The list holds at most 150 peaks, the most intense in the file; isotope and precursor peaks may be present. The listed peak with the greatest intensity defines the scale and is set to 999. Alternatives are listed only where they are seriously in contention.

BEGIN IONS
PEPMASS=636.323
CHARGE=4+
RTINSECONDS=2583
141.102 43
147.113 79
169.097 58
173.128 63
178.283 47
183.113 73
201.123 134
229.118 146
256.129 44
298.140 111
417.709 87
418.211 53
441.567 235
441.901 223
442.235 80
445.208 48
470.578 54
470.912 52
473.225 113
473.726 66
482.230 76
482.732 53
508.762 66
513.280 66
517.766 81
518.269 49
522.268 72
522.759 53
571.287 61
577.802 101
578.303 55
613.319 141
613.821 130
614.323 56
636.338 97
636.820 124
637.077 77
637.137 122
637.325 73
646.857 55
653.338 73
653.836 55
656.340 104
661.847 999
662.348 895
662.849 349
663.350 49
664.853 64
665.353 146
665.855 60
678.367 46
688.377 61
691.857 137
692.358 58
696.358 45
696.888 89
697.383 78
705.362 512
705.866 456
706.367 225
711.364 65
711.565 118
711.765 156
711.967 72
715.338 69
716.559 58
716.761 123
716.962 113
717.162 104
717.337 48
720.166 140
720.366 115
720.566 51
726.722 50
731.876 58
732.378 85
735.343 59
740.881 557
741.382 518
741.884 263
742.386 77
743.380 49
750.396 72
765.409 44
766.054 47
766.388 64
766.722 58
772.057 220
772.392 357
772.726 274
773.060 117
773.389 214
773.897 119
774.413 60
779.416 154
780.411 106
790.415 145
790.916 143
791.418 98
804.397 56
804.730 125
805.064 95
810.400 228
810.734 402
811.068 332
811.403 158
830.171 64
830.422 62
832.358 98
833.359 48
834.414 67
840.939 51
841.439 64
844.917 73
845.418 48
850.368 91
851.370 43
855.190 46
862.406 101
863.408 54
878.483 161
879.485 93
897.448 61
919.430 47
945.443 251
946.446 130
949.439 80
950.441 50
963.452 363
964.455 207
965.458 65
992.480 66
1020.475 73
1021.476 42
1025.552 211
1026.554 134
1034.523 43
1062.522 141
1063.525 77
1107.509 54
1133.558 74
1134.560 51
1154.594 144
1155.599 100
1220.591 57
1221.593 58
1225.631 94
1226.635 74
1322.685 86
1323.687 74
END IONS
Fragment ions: y1+ at 147.113, y5+ at 522.268, y6+ at 678.367, y7+ at 779.416, y8+ at 878.483, y9+ at 1025.552, y9++ at 513.280, y10+ at 1154.594, y10++ at 577.802, y11+ at 1225.631, y11++ at 613.319, y12+ at 1322.685, y12++ at 661.847, y12+++ at 441.567, y13++ at 705.362, y13+++ at 470.578, y14++ at 740.881, y15++ at 790.415, y16++ at 840.939, y21+++ at 772.057, y22+++ at 810.400, b2+ at 229.118, b6+ at 715.338, b7+ at 862.406, b8+ at 963.452, b8++ at 482.230, b9+ at 1062.522, b10+ at 1133.558, b11+ at 1220.591, y12-NH3++ at 653.338, y13-H2O++ at 696.358, y14-H2O++ at 731.876, b3-H2O+ at 298.140, b8-H2O+ at 945.443, b8-H2O++ at 473.225, b9-H2O++ at 522.759, a2+ at 201.123, a7+ at 834.414, a9+ at 1034.523, int(PA-CO) at 141.102, int(PA) at 169.097, int(ASP) at 256.129, int(PAEF) at 445.208, y12+++ M+1 at 441.901, y12+++ M+2 at 442.235, y13+++ M+1 at 470.912, b8-H2O++ M+1 at 473.726, b8++ M+1 at 482.732, y10++ M+1 at 578.303, y11++ M+1 at 613.821, y11++ M+2 at 614.323, y12-NH3++ M+1 at 653.836, y12++ M+1 at 662.348, y12++ M+2 at 662.849, y12++ M+3 at 663.350, y13++ M+1 at 705.866, y13++ M+2 at 706.367, y14-H2O++ M+1 at 732.378, y14++ M+1 at 741.382, y14++ M+2 at 741.884, y14++ M+3 at 742.386, y21+++ M+1 at 772.392, y21+++ M+2 at 772.726, y21+++ M+3 at 773.060, y15++ M+1 at 790.916, y15++ M+2 at 791.418, y22+++ M+1 at 810.734, y22+++ M+2 at 811.068, y22+++ M+3 at 811.403, y16++ M+1 at 841.439, b7+ M+1 at 863.408, y8+ M+1 at 879.485, b8-H2O+ M+1 at 946.446, b8+ M+1 at 964.455, b8+ M+2 at 965.458, y9+ M+1 at 1026.554, b9+ M+1 at 1063.525, b10+ M+1 at 1134.560, y10+ M+1 at 1155.599, b11+ M+1 at 1221.593, y11+ M+1 at 1226.635, y12+ M+1 at 1323.687
Possible identities:
1. IDSQRDFTVASPAEFVTRFGGNK 0.99
Modified residues: none | Molecular formula: C112H172N32O36 | Theoretical neutral mass: 2541.2612 Da | Explained intensity: 71% | Bond coverage: 16 of 22 | Precursor neutral mass: 2541.263 Da | Stretches of unproven order: S3-D6, F19-N22

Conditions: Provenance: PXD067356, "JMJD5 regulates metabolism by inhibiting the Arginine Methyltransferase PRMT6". Species listed for the study: Homo sapiens and Mus musculus. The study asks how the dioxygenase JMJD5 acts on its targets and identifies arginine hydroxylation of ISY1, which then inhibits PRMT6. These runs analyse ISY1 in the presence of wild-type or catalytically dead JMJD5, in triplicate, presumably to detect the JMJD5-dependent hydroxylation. Sample details: genotype: JMJD5 catalytically dead mutant. Digestion: trypsin. The mass spectrometer used was Orbitrap Fusion Lumos, with HCD as the fragmentation method.